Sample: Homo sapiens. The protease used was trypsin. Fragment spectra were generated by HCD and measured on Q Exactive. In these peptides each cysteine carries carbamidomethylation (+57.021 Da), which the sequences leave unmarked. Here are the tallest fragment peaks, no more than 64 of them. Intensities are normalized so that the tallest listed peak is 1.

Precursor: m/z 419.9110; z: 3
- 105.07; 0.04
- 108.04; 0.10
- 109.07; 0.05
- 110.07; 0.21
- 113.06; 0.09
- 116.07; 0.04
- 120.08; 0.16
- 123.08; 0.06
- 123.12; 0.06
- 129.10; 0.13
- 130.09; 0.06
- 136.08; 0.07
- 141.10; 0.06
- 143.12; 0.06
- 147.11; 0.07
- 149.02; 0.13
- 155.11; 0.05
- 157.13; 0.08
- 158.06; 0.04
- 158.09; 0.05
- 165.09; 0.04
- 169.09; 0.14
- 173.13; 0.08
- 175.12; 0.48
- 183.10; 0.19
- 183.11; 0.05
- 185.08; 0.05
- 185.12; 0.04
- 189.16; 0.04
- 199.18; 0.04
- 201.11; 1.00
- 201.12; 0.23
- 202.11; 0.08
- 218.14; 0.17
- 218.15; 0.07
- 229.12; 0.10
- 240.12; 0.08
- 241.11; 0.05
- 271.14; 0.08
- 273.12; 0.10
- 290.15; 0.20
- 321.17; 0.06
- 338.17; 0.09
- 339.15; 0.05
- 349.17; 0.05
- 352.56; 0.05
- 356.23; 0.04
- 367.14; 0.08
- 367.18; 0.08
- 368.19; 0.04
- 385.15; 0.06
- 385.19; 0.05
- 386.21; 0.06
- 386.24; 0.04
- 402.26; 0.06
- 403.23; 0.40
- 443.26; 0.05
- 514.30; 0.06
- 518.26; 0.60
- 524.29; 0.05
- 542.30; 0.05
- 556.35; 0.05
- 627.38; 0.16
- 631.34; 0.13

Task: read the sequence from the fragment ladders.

The precursor ion (m/z 419.9110, charge 3+) has a neutral mass of 1256.711 Da.

y-ion ladder, read starting at the C-terminus, from H2O plus a proton (19.018):
y1 175.12: +156.10 = R
y2 290.15: +115.03 = D
y3 403.23: +113.08 = L/I
y4 518.26: +115.03 = D
y5 631.34: +113.08 = L/I
Last y -> MH+ (whole peptide): 626.38 = a stretch that the mass alone does not identify

b ladder from the N-terminus, baseline proton = 1.007:
b? 356.23: +355.22 = a stretch that the mass alone does not identify
b? 443.26: +87.03 = S
b? 556.35: +113.09 = L/I
b? 627.38: +71.03 = A

Reading, N- to C-terminus: [355.22]SLALDLDR (unresolved stretches are given as masses). L = Leu or Ile.

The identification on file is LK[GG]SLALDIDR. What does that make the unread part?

355.22 Da is LK[GG], whose residues add up to 355.222.
Its calculated mass is 1256.709 Da, and the precursor gives 1256.711.

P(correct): 0.99
Explained peaks: 175.12 is y1 +R, 290.15 is y2 +D, 403.23 is y3 +I, 518.26 is y4 +D, 631.34 is y5 +L, 356.23 is b2 +LK[GG], 443.26 is b3 +S, 556.35 is b4 +L, 627.38 is b5 +A, 158.09 is y1-NH3, 273.12 is y2-NH3, 386.21 is y3-NH3, 514.30 is K[GG]SLA internal